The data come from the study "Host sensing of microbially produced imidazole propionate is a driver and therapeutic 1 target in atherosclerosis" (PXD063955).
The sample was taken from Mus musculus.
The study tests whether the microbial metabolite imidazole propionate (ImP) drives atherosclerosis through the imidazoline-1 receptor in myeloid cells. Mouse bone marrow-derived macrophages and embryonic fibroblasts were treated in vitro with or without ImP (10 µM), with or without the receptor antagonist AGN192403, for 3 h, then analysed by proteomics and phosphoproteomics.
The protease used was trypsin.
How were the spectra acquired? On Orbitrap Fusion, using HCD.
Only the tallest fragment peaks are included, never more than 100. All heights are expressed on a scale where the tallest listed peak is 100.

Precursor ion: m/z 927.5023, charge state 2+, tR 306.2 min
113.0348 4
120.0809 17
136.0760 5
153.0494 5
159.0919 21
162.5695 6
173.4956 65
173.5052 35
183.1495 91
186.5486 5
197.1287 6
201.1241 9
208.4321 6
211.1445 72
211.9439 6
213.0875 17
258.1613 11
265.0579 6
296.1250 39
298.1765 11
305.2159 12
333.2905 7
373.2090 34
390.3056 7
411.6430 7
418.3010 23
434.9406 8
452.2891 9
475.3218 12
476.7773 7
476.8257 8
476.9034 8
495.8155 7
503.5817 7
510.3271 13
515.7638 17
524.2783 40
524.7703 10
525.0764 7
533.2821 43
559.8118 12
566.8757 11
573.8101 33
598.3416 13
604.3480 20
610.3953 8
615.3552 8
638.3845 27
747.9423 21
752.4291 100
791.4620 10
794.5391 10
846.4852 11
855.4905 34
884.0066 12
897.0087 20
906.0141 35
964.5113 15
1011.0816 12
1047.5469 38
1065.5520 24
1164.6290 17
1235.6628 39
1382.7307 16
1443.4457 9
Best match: (tmtpro)-IGYNPDTVAFVPISG (0.99)
Chemical formula: C80[13C]7H133N17[15N]2O25
Theoretical neutral mass: 1852.9896 Da
Error: +0.3 ppm
Explained intensity: 32%
Cleavages seen: 10 of 14
Taxon: Mus musculus
Observed mass: 1852.990 Da
Termini: one end was not made by the enzyme
Order taken from the database: P5-D6, P12-G15
Interpreted peaks: immonium F at 120.0809; immonium Y at 136.0760; int PIS at 298.1765; cleaved tag at 305.2159; y4 at 373.2090; a1 at 390.3056; b1 at 418.3010; b2 at 475.3218; a3 at 610.3953; b3 at 638.3845; b4 at 752.4291; b6 at 964.5113; b7-H2O at 1047.5469; b7 at 1065.5520; b8 at 1164.6290; b9 at 1235.6628; b10 at 1382.7307